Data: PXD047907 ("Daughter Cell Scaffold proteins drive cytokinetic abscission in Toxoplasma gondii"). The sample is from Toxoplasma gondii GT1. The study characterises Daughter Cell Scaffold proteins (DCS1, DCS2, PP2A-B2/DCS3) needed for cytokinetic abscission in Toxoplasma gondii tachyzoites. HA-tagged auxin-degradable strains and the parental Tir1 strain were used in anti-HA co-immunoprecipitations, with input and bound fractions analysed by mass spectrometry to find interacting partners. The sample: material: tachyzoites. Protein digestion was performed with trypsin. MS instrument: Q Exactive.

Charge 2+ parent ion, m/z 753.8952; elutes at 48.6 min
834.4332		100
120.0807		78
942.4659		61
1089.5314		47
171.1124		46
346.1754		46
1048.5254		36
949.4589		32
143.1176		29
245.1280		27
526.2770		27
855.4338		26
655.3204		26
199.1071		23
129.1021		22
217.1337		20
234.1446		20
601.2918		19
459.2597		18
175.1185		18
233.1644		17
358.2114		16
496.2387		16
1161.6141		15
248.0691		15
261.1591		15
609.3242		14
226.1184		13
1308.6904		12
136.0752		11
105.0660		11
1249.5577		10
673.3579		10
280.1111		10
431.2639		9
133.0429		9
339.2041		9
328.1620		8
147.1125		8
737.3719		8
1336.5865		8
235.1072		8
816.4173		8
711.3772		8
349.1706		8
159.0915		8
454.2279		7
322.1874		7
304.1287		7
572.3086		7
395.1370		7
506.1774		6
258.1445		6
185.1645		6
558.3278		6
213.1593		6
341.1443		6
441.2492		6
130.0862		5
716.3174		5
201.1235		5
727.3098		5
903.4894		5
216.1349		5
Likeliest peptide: TPFLVDPQLFDSK
Certainty: 99%
Could also be: none in contention
PTMs: none; Chemical formula: C71H107N15O21; Precursor mass error: -0.5 ppm; Taxon: Toxoplasma gondii; Precursor neutral mass: 1505.776 Da
Explained peaks:
120.0807 → F immonium
129.1021 → y1-H2O+
130.0862 → y1-NH3+
147.1125 → y1+
171.1124 → a2+
185.1645 → LV-CO internal
199.1071 → b2+
213.1593 → LV internal
216.1349 → y2-H2O+
217.1337 → PF-CO internal
226.1184 → PQ internal
233.1644 → FL-CO internal
234.1446 → y2+
245.1280 → PF internal
261.1591 → FL internal
328.1620 → b3-H2O+
339.2041 → PQL internal
341.1443 → DPQ internal
346.1754 → b3+
349.1706 → y3+
358.2114 → PFL internal
431.2639 → a4+
441.2492 → b4-H2O+
454.2279 → DPQL internal
459.2597 → b4+
496.2387 → y4+
558.3278 → b5+
572.3086 → y10-H2O++
609.3242 → y5+
673.3579 → b6+
816.4173 → y7-H2O+
834.4332 → y7+
949.4589 → y8+
1048.5254 → y9+
1161.6141 → y10+
1308.6904 → y11+